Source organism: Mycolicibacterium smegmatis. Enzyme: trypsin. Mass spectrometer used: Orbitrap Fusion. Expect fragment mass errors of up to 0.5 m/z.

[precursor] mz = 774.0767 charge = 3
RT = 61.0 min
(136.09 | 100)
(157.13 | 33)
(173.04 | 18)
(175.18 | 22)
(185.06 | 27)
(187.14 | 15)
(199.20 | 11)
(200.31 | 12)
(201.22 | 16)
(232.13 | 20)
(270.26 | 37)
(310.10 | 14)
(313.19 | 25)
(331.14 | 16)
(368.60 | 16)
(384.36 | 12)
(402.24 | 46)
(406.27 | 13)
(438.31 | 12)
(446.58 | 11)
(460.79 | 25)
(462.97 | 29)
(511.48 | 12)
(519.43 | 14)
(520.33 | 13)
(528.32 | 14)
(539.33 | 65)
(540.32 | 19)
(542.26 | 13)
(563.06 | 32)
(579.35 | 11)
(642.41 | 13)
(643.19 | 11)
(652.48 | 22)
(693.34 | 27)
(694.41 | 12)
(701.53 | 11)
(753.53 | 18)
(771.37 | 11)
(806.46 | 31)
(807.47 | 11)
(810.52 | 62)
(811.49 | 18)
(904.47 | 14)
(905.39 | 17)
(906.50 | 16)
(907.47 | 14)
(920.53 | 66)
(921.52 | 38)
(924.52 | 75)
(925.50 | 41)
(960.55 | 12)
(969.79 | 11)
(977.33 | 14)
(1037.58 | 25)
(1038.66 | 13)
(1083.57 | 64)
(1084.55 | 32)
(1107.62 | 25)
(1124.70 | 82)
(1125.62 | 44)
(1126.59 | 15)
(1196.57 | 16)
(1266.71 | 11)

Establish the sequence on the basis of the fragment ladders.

Precursor at m/z 774.0767 and 3+, hence neutral mass 2319.208 Da.

y ions, from the C-terminus, starting at water plus a proton (19.018):
y1 175.18: +156.16 = R
y2 232.13: +56.95 = G
y3 331.14: +99.01 = V
y4 402.24: +71.10 = A
y5 539.33: +137.09 = H
y6 652.48: +113.15 = L/I
y7 753.53: +101.05 = T
y8 810.52: +56.99 = G
y9 924.52: +114.00 = N
y10 1037.58: +113.06 = L/I
y11 1124.70: +87.12 = S
Going from the last y ion to the whole peptide (MH+): 1195.52 = an unread stretch

b ions: N-terminus first, starting mass one proton (1.007):
b2 185.06: +184.05 = tentatively A + L/I, or P + S, order unknown
b3 313.19: +128.13 = K/Q
b? 693.34: +380.15 = an unread stretch
b? 806.46: +113.12 = L/I
b? 920.53: +114.07 = N
b? 1083.57: +163.04 = Y
b? 1196.57: +113.00 = L/I

What the steps support is [gap 184.05](K/Q)[gap 380.15]LNYLSLNGTLHAVGR; they leave the rest open. Read L as L or I.

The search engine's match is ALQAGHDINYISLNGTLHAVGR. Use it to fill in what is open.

184.05 Da is AL, whose residues add up to 184.121.
380.15 Da is AGHD, whose residues add up to 380.144.
Total: 2319.208 Da calculated, 2319.208 Da from the precursor.

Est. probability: 99%
Marked peaks: 136.09 -> immonium Y | 157.13 -> a_2 or y_1-H2O | 175.18 -> y_1 | 185.06 -> b_2 | 232.13 -> y_2 | 270.26 -> y_5(2+) | 313.19 -> b_3 | 331.14 -> y_3 | 384.36 -> b_4 or y_4-H2O | 402.24 -> y_4 | 460.79 -> b_9(2+) | 462.97 -> y_9(2+) | 519.43 -> y_10(2+) | 539.33 -> y_5 | 540.32 -> y_5+i | 542.26 -> b_10(2+) | 563.06 -> y_11(2+) | 642.41 -> b_12(2+) | 652.48 -> y_6 | 693.34 -> b_7 | 694.41 -> b_7+i | 753.53 -> y_7 | 806.46 -> b_8 | 807.47 -> b_8+i | 810.52 -> y_8 | 811.49 -> y_8+i | 920.53 -> b_9 | 921.52 -> b_9+i | 924.52 -> y_9 | 925.50 -> y_9+i | 1037.58 -> y_10 | 1038.66 -> y_10+i | 1083.57 -> b_10 | 1084.55 -> b_10+i | 1107.62 -> y_11-NH3 | 1124.70 -> y_11 | 1125.62 -> y_11+i | 1196.57 -> b_11